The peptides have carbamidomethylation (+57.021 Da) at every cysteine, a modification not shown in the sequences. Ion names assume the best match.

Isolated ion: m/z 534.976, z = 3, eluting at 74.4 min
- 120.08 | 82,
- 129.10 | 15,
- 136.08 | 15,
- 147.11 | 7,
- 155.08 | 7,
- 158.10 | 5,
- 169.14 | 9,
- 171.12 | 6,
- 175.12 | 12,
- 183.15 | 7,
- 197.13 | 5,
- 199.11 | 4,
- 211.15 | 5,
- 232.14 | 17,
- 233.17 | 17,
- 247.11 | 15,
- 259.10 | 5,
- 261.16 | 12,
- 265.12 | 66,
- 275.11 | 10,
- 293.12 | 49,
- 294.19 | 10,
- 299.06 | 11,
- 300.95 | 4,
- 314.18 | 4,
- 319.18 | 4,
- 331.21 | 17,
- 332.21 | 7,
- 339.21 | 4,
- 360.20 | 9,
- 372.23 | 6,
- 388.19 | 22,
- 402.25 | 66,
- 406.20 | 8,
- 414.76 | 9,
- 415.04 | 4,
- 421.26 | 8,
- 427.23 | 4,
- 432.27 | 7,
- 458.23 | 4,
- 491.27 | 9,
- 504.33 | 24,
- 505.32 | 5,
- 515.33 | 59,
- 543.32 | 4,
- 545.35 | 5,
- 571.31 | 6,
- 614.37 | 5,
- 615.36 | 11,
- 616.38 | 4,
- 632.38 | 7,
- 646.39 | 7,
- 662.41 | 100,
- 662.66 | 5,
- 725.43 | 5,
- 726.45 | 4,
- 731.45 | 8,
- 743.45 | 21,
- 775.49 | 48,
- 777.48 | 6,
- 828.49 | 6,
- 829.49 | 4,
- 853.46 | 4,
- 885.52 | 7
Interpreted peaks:
147.11 y1+ +K
294.19 y2+ +F
504.33 y4+ +PL
632.38 y5+ +Q
731.45 y6+ +V
828.49 y7+ +P
414.76 y7++
885.52 y8+ +G
458.23 b4+
571.31 b5+ +I
129.10 y1-H2O+
615.36 y5-NH3+
543.32 a5+
120.08 imm. F
Possible sequences:
#1 AKEEIFGPVQPLFK | 0.95
Formula: C77H119N17O20; Calculated monoisotopic mass: 1601.8817 Da; Share of listed intensity explained: 21%; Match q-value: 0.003; Source protein: Aldehyde dehydrogenase X, mitochondrial (ALDH1B1, P30837); Species: Homo sapiens; Neutral mass: 1601.906 Da; Specificity: one end was not made by the enzyme; Order taken from the database: A1-E4, P11-L12

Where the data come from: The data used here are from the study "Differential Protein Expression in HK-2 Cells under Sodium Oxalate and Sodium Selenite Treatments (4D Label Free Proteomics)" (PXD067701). Sample source (organism): Homo sapiens. Experimental condition: strain: HK-2; material: cells. Digest: trypsin. Data were collected with HCD fragmentation on Q Exactive.